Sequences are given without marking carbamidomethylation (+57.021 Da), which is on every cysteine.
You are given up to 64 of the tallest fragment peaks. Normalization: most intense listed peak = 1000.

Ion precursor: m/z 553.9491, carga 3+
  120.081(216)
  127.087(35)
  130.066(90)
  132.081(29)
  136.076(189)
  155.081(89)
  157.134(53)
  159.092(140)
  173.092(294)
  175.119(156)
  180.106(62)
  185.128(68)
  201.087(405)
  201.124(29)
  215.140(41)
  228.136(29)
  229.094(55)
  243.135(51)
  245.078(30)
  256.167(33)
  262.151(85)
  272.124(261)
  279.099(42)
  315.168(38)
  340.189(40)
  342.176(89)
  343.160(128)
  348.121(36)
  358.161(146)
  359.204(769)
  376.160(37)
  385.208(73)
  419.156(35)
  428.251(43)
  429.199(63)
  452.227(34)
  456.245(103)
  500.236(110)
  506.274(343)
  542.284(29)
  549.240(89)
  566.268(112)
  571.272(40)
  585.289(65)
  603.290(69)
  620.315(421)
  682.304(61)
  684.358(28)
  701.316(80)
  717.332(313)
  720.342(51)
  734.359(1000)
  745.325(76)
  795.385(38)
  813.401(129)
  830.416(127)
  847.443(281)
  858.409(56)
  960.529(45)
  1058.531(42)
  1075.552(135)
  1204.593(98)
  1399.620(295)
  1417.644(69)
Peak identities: 120.081 (immonium F); 157.134 (internal-AL-28); 173.092 (a2); 175.119 (y1); 180.106 (y3^2); 185.128 (internal-AL); 201.087 (b2); 215.140 (internal-LE-28); 228.136 (internal-LN); 229.094 (internal-NN); 243.135 (internal-LE); 245.078 (internal-ED); 256.167 (internal-AAL); 262.151 (y2); 272.124 (b3); 315.168 (a4); 342.176 (y3-17); 343.160 (b4); 358.161 (internal-LED); 359.204 (y3); 376.160 (internal-NNF); 385.208 (internal-EAAL); 428.251 (a5); 429.199 (internal-ALED); 456.245 (b5); 506.274 (y4); 585.289 (b6); 603.290 (y5-17); 620.315 (y5); 682.304 (b7-18); 717.332 (y6-17); 734.359 (y6); 795.385 (b8-18); 813.401 (b8); 830.416 (y7-17); 847.443 (y7); 960.529 (y8); 1058.531 (y9-17); 1075.552 (y9); 1204.593 (y10)
Candidate: AEAALEDLLNNFPSR, probability 0.99
Elemental formula: C72H114N20O25
Calculated monoisotopic mass: 1658.8264 Da
Share of listed intensity explained: 78%
Measured neutral mass: 1658.825 Da

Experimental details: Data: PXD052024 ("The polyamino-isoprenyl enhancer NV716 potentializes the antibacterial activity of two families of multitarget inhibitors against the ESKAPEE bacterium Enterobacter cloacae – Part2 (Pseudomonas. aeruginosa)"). The biological material was derived from Pseudomonas aeruginosa BWHPSA046. Conditions of this sample: strain: PAO1; material: total cell lysate; extract: streptavidin enrichment of desthiobiotin-clicked proteins. Digestion enzyme: trypsin. Which instrument? Q Exactive Plus. The peak lists were processed by MaxQuant, which moves fragments of known charge to their 1+ m/z.